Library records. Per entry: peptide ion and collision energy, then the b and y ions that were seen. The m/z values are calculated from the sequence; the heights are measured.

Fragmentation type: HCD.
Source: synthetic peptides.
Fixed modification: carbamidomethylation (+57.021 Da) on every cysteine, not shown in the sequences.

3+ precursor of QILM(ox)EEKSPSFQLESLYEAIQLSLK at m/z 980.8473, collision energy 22
242.15	143	b2
347.23	428	y3
588.37	285	y5
701.46	285	y6
717.85	285	b12^2
772.49	285	y7
774.39	428	b13^2
838.91	428	b14^2
882.43	428	b15^2
901.54	428	y8
938.97	285	b16^2
975.48	285	b8
1020.50	285	b17^2
1064.60	999	y9
1085.02	285	b18^2
1120.54	285	b19^2
1177.09	285	b20^2
1241.11	285	b21^2
1264.71	428	y11
1297.66	285	b22^2
1393.76	285	y12

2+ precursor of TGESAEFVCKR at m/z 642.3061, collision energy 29
159.08	519	b2
175.12	230	y1
288.12	470	b3
303.21	90	y2
355.19	40	y5^2
375.15	150	b4
419.72	60	y6^2
446.19	90	b5
455.23	140	y7^2
463.24	480	y3
498.75	729	y8^2
562.31	430	y4
563.27	370	y9^2
575.23	100	b6
591.78	490	y10^2
709.38	959	y5
722.30	50	b7
821.37	70	b8
838.42	999	y6
909.46	639	y7
996.49	839	y8
1125.54	140	y9
1182.56	60	y10

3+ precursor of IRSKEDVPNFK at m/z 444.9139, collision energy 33
147.11	400	y1
243.16	30	b4^2
253.14	140	y4^2
270.19	110	b2
294.18	340	y2
307.68	140	b5^2
357.22	50	b3
365.20	470	b6^2
408.22	230	y3
414.73	120	b7^2
463.26	30	b8^2
485.32	240	b4
505.28	999	y4
604.35	130	y5
610.33	30	y10^2
614.36	180	b5
719.37	60	y6
729.39	599	b6
828.46	120	b7
848.41	20	y7
1039.55	30	b9

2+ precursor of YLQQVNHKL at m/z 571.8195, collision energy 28
132.10	20	y1
260.20	200	y2
277.15	529	b2
397.26	180	y3
405.21	190	b3
433.75	460	y7^2
490.29	509	y8^2
506.27	120	b8^2
511.30	290	y4
533.27	120	b4
610.37	290	y5
632.34	70	b5
738.43	529	y6
746.38	20	b6
866.48	999	y7
883.44	120	b7
979.57	150	y8

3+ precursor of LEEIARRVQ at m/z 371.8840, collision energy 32
147.08	130	y1
243.13	50	b2
315.20	20	y5^2
371.74	190	y6^2
402.25	20	y3
436.26	470	y7^2
500.78	999	y8^2
629.38	40	y5

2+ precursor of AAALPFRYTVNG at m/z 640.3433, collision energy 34
143.08	320	b2
190.08	90	y2
214.12	759	b3
327.20	40	b4
477.25	30	y8^2
709.36	10	y6
856.43	50	y7
953.48	999	y8
991.54	50	b9
1066.57	50	y9
1090.60	50	b10
1137.61	50	y10

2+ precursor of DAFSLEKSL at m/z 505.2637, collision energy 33
132.10	166	y1
187.07	619	b2
219.13	155	y2
295.18	36	y5^2
334.14	190	b3
347.23	619	y3
412.23	95	y7^2
421.17	83	b4
476.27	440	y4
534.26	36	b5
589.36	452	y5
663.30	24	b6
676.39	999	y6
823.46	274	y7
878.43	83	b8

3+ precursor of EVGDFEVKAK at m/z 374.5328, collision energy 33
147.11	280	y1
218.15	589	y2
223.16	30	y4^2
229.12	40	b2
287.68	10	y5^2
346.24	589	y3
361.22	420	y6^2
418.73	150	y7^2
445.31	999	y4
447.24	150	y8^2
548.24	30	b5
574.36	979	y5
721.42	390	y6
836.45	20	y7
893.47	50	y8

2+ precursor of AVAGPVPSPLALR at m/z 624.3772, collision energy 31
171.11	130	b2
175.12	20	y1
242.15	30	b3
299.17	40	b4
377.23	140	y7^2
396.22	60	b5
475.30	20	y9^2
495.29	40	b6
503.81	20	y10^2
569.38	60	y5
656.41	30	y6
753.46	999	y7
852.53	40	y8
949.58	200	y9
1006.60	130	y10
1077.64	130	y11

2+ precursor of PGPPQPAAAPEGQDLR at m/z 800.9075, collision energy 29
155.08	80	b2
175.12	20	y1
252.13	40	b3
288.20	140	y2
349.19	20	b4
477.25	140	b5
562.79	10	y11^2
588.31	30	y5
645.34	20	b7
675.34	30	y13^2
716.37	30	b8
723.87	999	y14^2
752.38	70	y15^2
787.41	50	b9
814.41	110	y7
885.44	60	y8
956.48	40	y9
1027.52	20	y10
1124.57	350	y11
1252.63	20	y12
1313.61	30	b14
1349.68	110	y13

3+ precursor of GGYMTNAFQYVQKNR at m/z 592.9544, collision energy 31
115.05	21	b2
175.12	64	y1
278.11	383	b3
289.16	64	y2
322.70	11	y5^2
404.23	21	y6^2
409.15	21	b4
417.26	64	y3
468.26	42	y7^2
510.20	21	b5
541.79	191	y8^2
545.32	159	y4
577.31	202	y9^2
634.33	351	y10^2
644.38	138	y5
684.85	999	y11^2
750.37	542	y12^2
807.45	181	y6
831.91	53	y13^2
935.51	128	y7
1082.57	85	y8
1153.61	32	y9
1267.65	11	y10

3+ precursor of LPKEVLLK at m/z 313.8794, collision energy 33
147.11	999	y1
211.14	210	b2
260.20	519	y2
339.24	110	b3
365.25	40	y6^2
373.28	250	y3
413.77	70	y7^2
468.28	140	b4
472.35	90	y4
567.35	170	b5
601.39	210	y5
729.49	220	y6